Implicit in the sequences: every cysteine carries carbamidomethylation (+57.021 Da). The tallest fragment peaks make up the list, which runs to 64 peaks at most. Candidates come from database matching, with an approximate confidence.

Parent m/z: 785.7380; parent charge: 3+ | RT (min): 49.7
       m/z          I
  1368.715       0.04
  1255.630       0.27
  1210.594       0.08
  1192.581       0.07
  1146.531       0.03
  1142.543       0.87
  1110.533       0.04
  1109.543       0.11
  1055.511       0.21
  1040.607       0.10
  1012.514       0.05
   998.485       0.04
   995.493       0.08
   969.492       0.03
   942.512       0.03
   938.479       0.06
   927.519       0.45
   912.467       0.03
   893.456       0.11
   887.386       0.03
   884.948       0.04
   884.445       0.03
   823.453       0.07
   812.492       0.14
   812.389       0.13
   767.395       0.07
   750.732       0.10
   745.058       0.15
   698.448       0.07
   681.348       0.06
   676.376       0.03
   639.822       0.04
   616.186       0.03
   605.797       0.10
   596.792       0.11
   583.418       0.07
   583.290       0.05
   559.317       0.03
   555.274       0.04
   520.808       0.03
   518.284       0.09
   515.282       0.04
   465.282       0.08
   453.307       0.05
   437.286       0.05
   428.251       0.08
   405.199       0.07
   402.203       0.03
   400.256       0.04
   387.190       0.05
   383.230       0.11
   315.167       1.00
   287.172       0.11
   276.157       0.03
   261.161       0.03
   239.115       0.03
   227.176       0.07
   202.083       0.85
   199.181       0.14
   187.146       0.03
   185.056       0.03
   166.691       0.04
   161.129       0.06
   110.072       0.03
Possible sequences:
  SGLLQASKSN(+0.98)LISGSVMYIEEK, 0.90
  SGLLQ(+0.98)ASKSNLISGSVMYIEEK, 0.05
The site of the modification is ambiguous.
Mods: deamidation on N10
Calculated mass: 2354.2039 Da
Bond coverage: 11 of 21
Source protein: Prenylcysteine oxidase 1 (PCYOX1, Q9UHG3)
Protein positions: 259-280
Neutral mass: 2354.192 Da
Identified fragments under the best match:
276.157 y2
405.199 y3
518.284 y4
681.348 y5
812.389 y6
998.485 y8
1055.511 y9
1142.543 y10
1255.630 y11
1368.715 y12
893.456 y16^2
387.190 y3-18
884.445 y16-18^2
884.948 y16-17^2
287.172 ASK internal

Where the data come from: The origin of the sample is Homo sapiens. Experimental condition: clinical group: histologically normal; time: adult; material: retina; extract: SDS-PAGE gel protein fractionation; method: gel fractionation, LTQ Orbitrap Velos; fraction: 14. Fragmentation technique: HCD.